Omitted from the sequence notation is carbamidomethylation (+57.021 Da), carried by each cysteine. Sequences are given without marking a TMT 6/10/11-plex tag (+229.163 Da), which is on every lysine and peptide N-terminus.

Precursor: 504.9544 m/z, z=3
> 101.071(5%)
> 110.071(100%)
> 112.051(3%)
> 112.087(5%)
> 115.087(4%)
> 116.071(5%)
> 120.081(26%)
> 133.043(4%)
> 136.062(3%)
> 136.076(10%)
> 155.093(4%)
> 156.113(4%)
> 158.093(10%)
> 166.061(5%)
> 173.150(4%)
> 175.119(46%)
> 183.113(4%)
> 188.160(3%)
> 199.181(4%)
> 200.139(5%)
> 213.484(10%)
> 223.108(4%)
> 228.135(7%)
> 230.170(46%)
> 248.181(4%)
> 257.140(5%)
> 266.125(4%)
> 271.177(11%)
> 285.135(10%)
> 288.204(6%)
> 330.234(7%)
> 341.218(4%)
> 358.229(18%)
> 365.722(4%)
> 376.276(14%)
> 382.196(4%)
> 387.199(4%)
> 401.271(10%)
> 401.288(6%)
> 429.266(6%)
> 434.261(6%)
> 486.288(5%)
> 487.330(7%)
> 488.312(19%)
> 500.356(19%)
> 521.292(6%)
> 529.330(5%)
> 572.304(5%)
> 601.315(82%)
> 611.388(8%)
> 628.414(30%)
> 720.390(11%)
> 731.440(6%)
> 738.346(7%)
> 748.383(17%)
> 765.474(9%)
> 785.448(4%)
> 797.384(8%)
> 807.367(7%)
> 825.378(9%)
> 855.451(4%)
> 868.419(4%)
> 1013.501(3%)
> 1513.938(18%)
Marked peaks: 175.119 [y1 +R], 288.204 [y2 +I], 401.288 [y3 +I], 500.356 [y4 +V], 628.414 [y5 +Q], 765.474 [y6 +H], 358.229 [b1 +Q], 429.266 [b2 +A], 486.288 [b3 +G], 601.315 [b4 +D], 748.383 [b5 +F], 1013.501 [b7 +HQ], 158.093 [y1-NH3], 271.177 [y2-NH3], 611.388 [y5-NH3], 868.419 [b6-NH3], 330.234 [a1], 401.271 [a2], 720.390 [a5], 200.139 [internal QV-CO], 228.135 [internal QV], 257.140 [internal FH-CO], 266.125 [internal HQ], 285.135 [internal FH], 341.218 [internal QVI], 101.071 [imm Q], 110.071 [imm H], 112.087 [imm R-NH3], 120.081 [imm F], 230.170 [tag ion]
Candidates, best first:
#1 QAGDFHQVIIR: 0.99
Modifications: only the fixed ones; Elemental formula: C65[13C]4H110N19[15N]O18; Monoisotopic mass: 1511.8412 Da; Precursor error: +0.1 ppm; From protein: Probable serine carboxypeptidase CPVL (CPVL, Q9H3G5); Organism: Homo sapiens; Stretches of unproven order: none

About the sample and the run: Sample source (organism): Homo sapiens. The sample: material: esophageal biopsy; multiplexed: Barrett's esophagus, paired adjacent normal and non-Barrett's control biopsies. The protein sample was treated with trypsin for digestion. Data were collected on Q Exactive HF-X. Fragment m/z values are singly charged equivalents where a charge could be assigned, and as recorded otherwise.